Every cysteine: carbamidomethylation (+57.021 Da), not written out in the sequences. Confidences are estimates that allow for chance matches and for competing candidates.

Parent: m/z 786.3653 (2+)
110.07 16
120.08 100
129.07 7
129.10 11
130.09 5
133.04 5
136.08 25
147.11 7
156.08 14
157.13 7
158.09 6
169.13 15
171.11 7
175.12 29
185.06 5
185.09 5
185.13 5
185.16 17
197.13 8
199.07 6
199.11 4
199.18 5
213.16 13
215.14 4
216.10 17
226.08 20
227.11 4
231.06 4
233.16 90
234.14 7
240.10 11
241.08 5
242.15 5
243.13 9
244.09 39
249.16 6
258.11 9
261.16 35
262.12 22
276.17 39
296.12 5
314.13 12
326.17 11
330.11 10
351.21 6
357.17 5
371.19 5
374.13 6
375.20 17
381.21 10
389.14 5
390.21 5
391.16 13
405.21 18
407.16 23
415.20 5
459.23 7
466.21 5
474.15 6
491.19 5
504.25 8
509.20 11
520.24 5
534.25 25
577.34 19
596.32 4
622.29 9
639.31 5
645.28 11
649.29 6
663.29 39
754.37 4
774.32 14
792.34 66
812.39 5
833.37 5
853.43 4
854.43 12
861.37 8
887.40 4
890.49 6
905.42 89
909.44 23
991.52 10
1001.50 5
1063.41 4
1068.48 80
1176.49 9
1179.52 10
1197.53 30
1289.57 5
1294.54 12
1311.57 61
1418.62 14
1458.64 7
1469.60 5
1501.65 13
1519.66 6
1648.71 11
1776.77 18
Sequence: LFNEYLEEEETR, 99%
Formula: C69H102N16O26
Matched intensity: 66%
Cleavages seen: 11 of 11
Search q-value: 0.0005
Measured neutral mass: 1570.716 Da
Annotated peaks:
m/z 175.12: y(1)
m/z 276.17: y(2)
m/z 405.21: y(3)
m/z 534.25: y(4)
m/z 663.29: y(5)
m/z 792.34: y(6)
m/z 905.42: y(7)
m/z 1068.48: y(8)
m/z 1197.53: y(9)
m/z 1311.57: y(10)
m/z 1458.64: y(11)
m/z 261.16: b(2)
m/z 375.20: b(3)
m/z 504.25: b(4)
m/z 909.44: b(7)
m/z 158.09: y(1)-NH3
m/z 645.28: y(5)-H2O
m/z 774.32: y(6)-H2O
m/z 887.40: y(7)-H2O
m/z 1179.52: y(9)-H2O
m/z 1294.54: y(10)-NH3
m/z 233.16: a(2)
m/z 215.14: int LE-CO
m/z 216.10: int NE-CO
m/z 226.08: int NE-H2O
m/z 243.13: int LE
m/z 244.09: int NE
m/z 262.12: int FN
m/z 389.14: int NEY-H2O
m/z 391.16: int FNE
m/z 407.16: int NEY
m/z 520.24: int NEYL
m/z 120.08: F immonium
m/z 136.08: Y immonium

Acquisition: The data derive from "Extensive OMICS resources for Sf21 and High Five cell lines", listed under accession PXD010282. Species in the dataset: Spodoptera frugiperda and Trichoplusia ni. Experimental condition: strain: Sf21; material: cells; extract: tryptic peptides, high pH reversed-phase prefractionated; method: MaxQuant Andromeda peak list, HCD FTMS. Cleavage enzyme: trypsin. Multiply charged fragments may be listed at their singly charged m/z, since the data were charge-deconvoluted.